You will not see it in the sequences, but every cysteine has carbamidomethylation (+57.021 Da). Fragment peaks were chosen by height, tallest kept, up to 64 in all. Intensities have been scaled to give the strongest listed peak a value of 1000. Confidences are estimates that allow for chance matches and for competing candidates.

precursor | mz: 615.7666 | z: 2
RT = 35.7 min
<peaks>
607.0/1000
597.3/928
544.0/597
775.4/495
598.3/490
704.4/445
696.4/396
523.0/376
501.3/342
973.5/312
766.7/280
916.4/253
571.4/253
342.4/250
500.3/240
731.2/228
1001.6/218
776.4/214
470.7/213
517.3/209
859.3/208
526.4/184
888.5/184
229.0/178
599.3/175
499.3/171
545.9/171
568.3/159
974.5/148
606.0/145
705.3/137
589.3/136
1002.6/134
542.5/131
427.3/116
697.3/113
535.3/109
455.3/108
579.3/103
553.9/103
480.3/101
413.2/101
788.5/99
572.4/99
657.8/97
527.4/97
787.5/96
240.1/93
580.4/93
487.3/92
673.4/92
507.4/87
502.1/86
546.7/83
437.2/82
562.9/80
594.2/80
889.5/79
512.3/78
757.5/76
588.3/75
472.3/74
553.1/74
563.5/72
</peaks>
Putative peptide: GSIGGYVCM(ox)DR, probability 99%
Modified residues: oxidation on M9 | Elemental formula: C49H79N15O18S2 | Precursor mass error: +1.4 ppm | Cleavages seen: 7 of 10 | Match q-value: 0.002 | Protein: Fibroblast growth factor 22 (GIV78, Q5GAD8) | Residues: 69-79 | Species: Grouper iridovirus | Measured neutral mass: 1229.519 Da
Peak identities:
<peaks>
607.0/1000 precursor-H2O^2+
597.3/928 y4
544.0/597 y9^2+
775.4/495 ?
598.3/490 ?
704.4/445 ?
696.4/396 y5
523.0/376 ?
501.3/342 ?
973.5/312 y8
766.7/280 ?
916.4/253 y7
571.4/253 ?
342.4/250 ?
500.3/240 ?
731.2/228 ?
1001.6/218 ?
776.4/214 ?
470.7/213 ?
517.3/209 b6-H2O
859.3/208 y6
526.4/184 ?
888.5/184 ?
229.0/178 ?
599.3/175 ?
499.3/171 ?
545.9/171 ?
568.3/159 ?
974.5/148 y8 13C
606.0/145 ?
705.3/137 ?
589.3/136 ?
1002.6/134 ?
542.5/131 ?
427.3/116 ?
697.3/113 y5 13C
535.3/109 b6
455.3/108 ?
579.3/103 y4-H2O
553.9/103 ?
480.3/101 ?
413.2/101 ?
788.5/99 ?
572.4/99 ?
657.8/97 ?
527.4/97 ?
787.5/96 ?
240.1/93 ?
580.4/93 ?
487.3/92 y8^2+
673.4/92 ?
507.4/87 ?
502.1/86 ?
546.7/83 ?
437.2/82 y3
562.9/80 ?
594.2/80 ?
889.5/79 ?
512.3/78 ?
757.5/76 ?
588.3/75 ?
472.3/74 ?
553.1/74 ?
563.5/72 ?
</peaks>

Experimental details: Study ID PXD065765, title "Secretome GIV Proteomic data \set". In terms of species, the sample is from Grouper iridovirus. Sample conditions: strain: grouper kidney (GK) cell line; material: culture supernatant (secretome); treatment: Grouper iridovirus infection; dose: MOI 0.1; time: 24 hours post infection; extract: 0.1 µm filtered, 3 kDa concentrated supernatant proteins. Cleaved with trypsin. Recorded with CID fragmentation (instrument: LTQ Orbitrap Velos). Expect fragment mass errors of up to 0.5 m/z.